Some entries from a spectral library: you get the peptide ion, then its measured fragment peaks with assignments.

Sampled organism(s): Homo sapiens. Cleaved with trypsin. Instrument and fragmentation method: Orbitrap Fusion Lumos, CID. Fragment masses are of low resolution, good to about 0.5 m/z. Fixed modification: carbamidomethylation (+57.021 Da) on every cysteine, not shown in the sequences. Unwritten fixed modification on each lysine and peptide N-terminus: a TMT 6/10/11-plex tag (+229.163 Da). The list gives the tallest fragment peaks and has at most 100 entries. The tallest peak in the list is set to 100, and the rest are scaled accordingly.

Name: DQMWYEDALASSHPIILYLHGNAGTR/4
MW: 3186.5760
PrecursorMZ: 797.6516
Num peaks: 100
293.1 6
356.8 11 y7(2+)
376.2 5
395.7 4
408.2 17
473.3 7 b2
474.3 3
477.3 10 b5(2+)
479.0 5
518.2 4
521.4 3
541.8 10 b6(2+)
575.3 41 y6
576.2 5
579.4 7
587.4 4
594.3 7
599.3 9
602.2 4
603.1 12 y17(3+)
604.3 25 b3
634.9 41 b8(2+) or y18-H2O(3+)
640.8 8 y18(3+)
649.1 3
664.4 10 y12(2+) or y19(3+)
684.5 6
691.4 10 b9(2+)
706.2 5
712.3 38 y7
713.0 42 y13(2+)
713.6 7
717.4 3
725.4 3
726.7 10
733.4 4
734.2 5
745.7 4
762.4 6 a4
770.7 4
772.5 16 y14-H2O(2+)
773.7 4
776.4 4
779.6 13
780.6 3
781.5 22 y14(2+)
782.4 3
783.2 5
785.7 4
786.6 4
788.7 8
790.4 32 b4
818.7 3
824.8 17 y15(2+)
825.5 18 y8
850.5 10
857.1 4
859.5 6
868.6 66 y16(2+)
871.8 13 b20(3+)
872.6 7
873.6 5
882.5 10 b13(2+)
890.8 6
895.2 8 y17-H2O(2+)
904.1 100 y17(2+)
928.8 5
937.9 7
942.7 5
951.6 6
952.6 7
953.5 26 b5
954.4 5 b5+i
960.5 30 y18(2+)
961.1 12
987.4 5
988.4 11 y9
996.2 16 y19(2+)
999.1 4
1044.1 22 b16(2+)
1044.9 4
1053.7 25 y20(2+)
1082.6 7 b6
1100.6 39 b17(2+)
1101.6 9
1109.2 6
1118.1 10 y21(2+)
1168.2 3
1182.2 40 b18(2+)
1183.2 4
1197.5 14 b7
1198.5 3 b7+i
1199.6 8 y22(2+)
1214.5 3
1238.8 46 b19(2+)
1268.5 23 b8
1269.4 7 b8+i
1381.6 5 b9
1424.8 13 y13
1608.7 3 b12-H2O
1626.7 3 b12
Conf.: 99%

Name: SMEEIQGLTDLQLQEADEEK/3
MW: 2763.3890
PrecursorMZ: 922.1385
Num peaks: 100
359.2 12
376.3 64 y1
472.3 13
505.4 35 y2
506.3 9 y2+i
535.2 9
559.3 18 b3-H2O or b8(2+)
559.9 14
573.3 16
596.2 8 y8(2+)
610.4 9
630.4 13
634.3 23 y3
657.8 13
658.7 8
667.6 17 b10(2+)
706.3 16 b4
715.2 22
723.7 13
724.4 20
731.3 13 y4-H2O
749.4 52 y4
750.4 20 y4+i
788.2 8
798.5 12
802.3 10
815.3 10
816.2 8
819.4 26 b5
820.4 72 y5
821.4 27 y5+i
834.4 9
835.6 13 b13-H2O(2+)
844.4 53 b13(2+)
845.0 100
856.6 16
858.5 12
869.5 9
897.6 13
898.4 9
899.5 12 b14-H2O(2+)
901.2 87
902.2 9
904.5 8
913.5 18
931.4 8 y6-H2O
943.3 16
947.4 44 b6
948.5 21 b6+i
949.4 44 y6
950.4 22 y6+i
964.3 10
972.9 27
973.5 81 y15(2+) or b15(2+)
999.8 8
1004.5 15 b7
1005.4 9 b7+i
1008.9 35 b16(2+)
1010.6 9
1057.5 9
1059.5 9 y7-H2O
1060.5 12 y7-NH3
1077.5 36 y7
1078.5 26 y7+i
1086.9 12
1117.6 48 b8
1118.6 36 b8+i
1121.9 7
1129.6 21
1130.9 22 b18(2+)
1172.6 13 y8-H2O
1180.6 11
1186.5 15
1190.6 21 y8 or a9
1191.6 16
1195.4 77 b19(2+)
1196.1 16
1214.7 19
1218.6 24 b9
1219.6 16 b9+i
1271.6 28
1272.5 11
1273.4 12
1309.8 15
1318.6 10 y9
1319.6 9 y9+i
1333.5 16
1334.5 15
1372.7 25
1443.6 8
1446.7 31 b11
1447.6 41
1485.8 20
1574.8 22 b12
1575.7 33
1686.8 9
1687.8 15 b13
1688.8 26
1689.9 8
1816.8 8
Conf.: 99%

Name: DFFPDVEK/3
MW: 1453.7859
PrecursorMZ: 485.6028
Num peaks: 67
187.1 1
213.1 5
229.1 2
230.1 1
244.2 8
253.1 5
284.2 2
302.7 20 y3(2+)
312.1 4
316.1 4
317.1 1
320.1 1
368.7 4 b4(2+)
375.2 2
376.2 73 y1
377.2 6 y1+i
395.2 3
399.7 9 y5-H2O(2+)
408.7 64 y5(2+)
417.1 1
423.2 10
426.3 19 b5(2+)
429.2 8
430.2 6
431.2 2
436.1 2
441.2 7
442.4 3
452.8 1
461.8 45
464.9 1
466.4 1
467.6 2
473.8 7
475.7 79 b6(2+)
476.3 15
479.6 6
492.2 2
504.5 3
505.3 100 y2
506.3 8 y2+i
513.2 24
513.9 24
517.3 1
522.2 1
526.3 3
531.3 14 b7-H2O(2+)
540.3 45 b7(2+)
569.5 3
570.3 10
603.6 1
604.4 11 y3
605.4 1 y3+i
638.5 1
639.4 74 b3
640.4 5 b3+i
642.7 2
649.3 1
650.4 1
719.4 6 y4
720.3 1 y4+i
727.8 3
728.4 1
851.4 42 b5
852.4 5 b5+i
950.4 6 b6
951.4 1 b6+i
Conf.: 99%

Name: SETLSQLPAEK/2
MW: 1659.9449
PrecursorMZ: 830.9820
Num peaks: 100
317.1 2 b1
376.3 16 y1
418.1 3 a2
446.2 9 b2
503.2 2
505.3 6 y2
519.4 3 a3
547.3 13 b3
576.2 3 y3
616.3 2
632.3 5 a4
642.3 7 b4-H2O
655.4 2
659.6 2
660.3 15 b4
672.2 8
673.4 100 y4
674.4 4 y4+i
685.0 2
712.4 2
716.4 1
717.4 2
718.4 2
721.7 9
747.4 13 b5
752.3 5
753.6 2
764.5 4
772.0 4
777.6 2
784.0 2
785.2 2
786.5 29 y5
789.5 3
791.6 4
795.0 6
797.6 3
798.3 7
799.0 16
799.9 2
801.0 5
803.5 3
804.2 3
806.7 13
808.0 2
808.9 7
809.8 6
811.4 2
812.8 5
813.5 5
814.6 3
815.9 6
817.7 2
819.0 2
819.8 2
822.1 23 precursor-H2O(2+)
847.5 4
856.2 2
857.5 12 b6-H2O
859.4 7
870.7 2
875.5 34 b6
885.7 1
887.7 2
895.5 2
896.6 1
897.5 4 y6-NH3
913.6 2
914.5 8 y6
917.4 1
944.6 3
948.6 2
956.6 5
960.6 5
970.6 4 b7-H2O
983.7 2
987.5 2
988.5 65 b7
989.5 7 b7+i
1001.5 26 y7
1002.5 2 y7+i
1010.5 5
1011.2 2
1060.5 2
1114.7 12 y8
1115.7 2 y8+i
1156.5 3 b9
1206.7 2
1215.7 11 y9
1285.6 12 b10
1286.5 2 b10+i
1303.6 2
1344.6 3
1431.7 6
1485.7 2
1502.7 11
1503.8 11
1504.8 5
1505.8 7
1506.8 8
Conf.: 99%

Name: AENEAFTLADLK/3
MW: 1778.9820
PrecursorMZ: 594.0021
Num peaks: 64
230.3 1
267.0 3
268.0 2
286.1 1
300.1 2
355.1 17
356.1 25
371.1 1
372.2 3
376.3 67 y1
377.3 5 y1+i
394.8 2
401.2 5
445.4 2 y6(2+)
446.3 3 b6(2+)
471.3 1
487.9 12 b7-H2O(2+)
489.4 20 y2
490.4 2 y2+i
496.8 17 b7(2+)
514.3 1
518.8 1
539.4 1
543.7 1
544.4 100 b8-H2O(2+) or b3
545.5 2
548.3 2
553.4 68 b8(2+)
567.0 1
572.8 1
576.1 2
578.0 3
579.7 4 b9-H2O(2+)
580.4 1
582.1 5
585.2 4
586.4 4
587.9 2
604.4 34 y3
605.4 4 y3+i
637.5 4 b10-H2O(2+)
645.7 2
646.4 30 b10(2+)
657.4 5 y4-H2O
658.4 1 y4-H2O+i
673.4 1
674.4 1
675.4 30 y4
676.4 4 y4+i
693.9 1
703.0 63 b11(2+)
704.0 1
744.4 4 b5
745.3 1 b5+i
759.6 2
788.5 3 y5
889.5 1
891.4 10 b6
892.4 3 b6+i
974.4 4 b7-H2O
992.5 6 b7
993.6 1 b7+i
1291.6 3 b10
1292.5 1 b10+i
Conf.: 99%

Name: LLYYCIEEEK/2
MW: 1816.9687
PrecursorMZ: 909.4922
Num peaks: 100
315.3 10 a1
343.1 50 b1
344.1 9
376.3 36 y1
377.2 11 y1+i
428.3 7 a2
456.3 60 b2
457.3 17 b2+i
505.4 32 y2
591.4 8 a3
617.3 12 y3-NH3
619.4 66 b3
620.4 42
634.3 25 y3
635.3 17
708.0 8
730.4 8
745.4 12 y4-H2O
763.4 32 y4
764.3 24
765.4 7
782.5 32 b4
783.5 26
789.8 8
817.0 7
823.5 8
831.1 23
832.6 16
842.6 12
843.6 19
848.5 7
849.7 8
852.4 12
858.6 11
859.9 8
864.4 22
870.3 8
871.0 9
874.1 9
876.5 21 y5
877.5 28
878.4 8
881.7 10
886.0 14
887.1 16
888.3 15
889.6 7
890.6 12
891.7 15
892.8 9
893.5 10
897.3 13
898.2 13
901.0 38
942.4 13 b5
943.5 13
946.2 11
974.8 8
976.5 8
977.5 12
989.7 8
990.6 8
1019.4 7 y6-NH3
1036.5 41 y6
1037.6 36
1055.5 10 b6
1056.6 28
1081.7 7
1092.3 9
1107.2 9
1109.5 8
1111.6 10
1166.7 7 b7-H2O
1167.7 9
1176.9 9
1184.6 13 b7
1185.6 44
1199.6 56 y7
1200.6 95
1201.5 8
1234.5 12
1235.9 20
1313.7 13 b8
1314.6 36
1362.6 38 y8
1363.6 100
1364.5 12
1442.7 9 b9
1443.7 42
1460.6 9
1461.7 10
1475.7 15 y9
1476.7 85
1477.6 12
1589.7 31
1660.8 60
1661.8 48
1662.8 29
1663.8 36
1664.8 37
Conf.: 99%